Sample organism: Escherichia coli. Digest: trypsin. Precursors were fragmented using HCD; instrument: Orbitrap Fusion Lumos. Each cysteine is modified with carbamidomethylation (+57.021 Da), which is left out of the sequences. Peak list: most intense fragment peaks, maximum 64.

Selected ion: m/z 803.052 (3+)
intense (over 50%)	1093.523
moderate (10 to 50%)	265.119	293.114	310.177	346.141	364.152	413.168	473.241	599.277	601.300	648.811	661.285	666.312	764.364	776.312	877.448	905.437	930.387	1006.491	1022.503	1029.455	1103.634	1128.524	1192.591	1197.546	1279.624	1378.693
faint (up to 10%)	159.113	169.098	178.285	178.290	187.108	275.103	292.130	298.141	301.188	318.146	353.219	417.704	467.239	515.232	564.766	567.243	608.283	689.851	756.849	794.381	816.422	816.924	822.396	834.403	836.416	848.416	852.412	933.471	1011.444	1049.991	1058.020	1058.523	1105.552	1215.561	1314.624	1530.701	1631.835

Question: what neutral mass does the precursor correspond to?
First m/z − 1.00728, then × 3: 2406.134 Da.

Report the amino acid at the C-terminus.
Lysine, symbol K.

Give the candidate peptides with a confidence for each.
* EYAPAEDPGVVSVSEIYQYYK | 0.99

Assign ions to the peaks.
mz,ion
310.177,y2
473.241,y3
601.300,y4
764.364,y5
877.448,y6
1006.491,y7
1093.523,y8
1192.591,y9
1279.624,y10
1378.693,y11
689.851,y11++
1631.835,y14
816.422,y14++
1022.503,y18++
1058.020,y19++
293.114,b2
364.152,b3
661.285,b6
776.312,b7
930.387,b9
1029.455,b10
1128.524,b11
1215.561,b12
1314.624,b13
1530.701,b15
275.103,b2-H2O
346.141,b3-H2O
1011.444,b10-H2O
1197.546,b12-H2O
265.119,a2
159.113,internal-VS-CO
169.098,internal-AP
187.108,internal-VS
292.130,internal-YQ
298.141,internal-PAE
353.219,internal-PGVV
413.168,internal-PAED
567.243,internal-PAEDPG
816.924,y14++ isotope
1058.523,y19++ isotope

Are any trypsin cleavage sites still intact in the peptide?
No site was missed.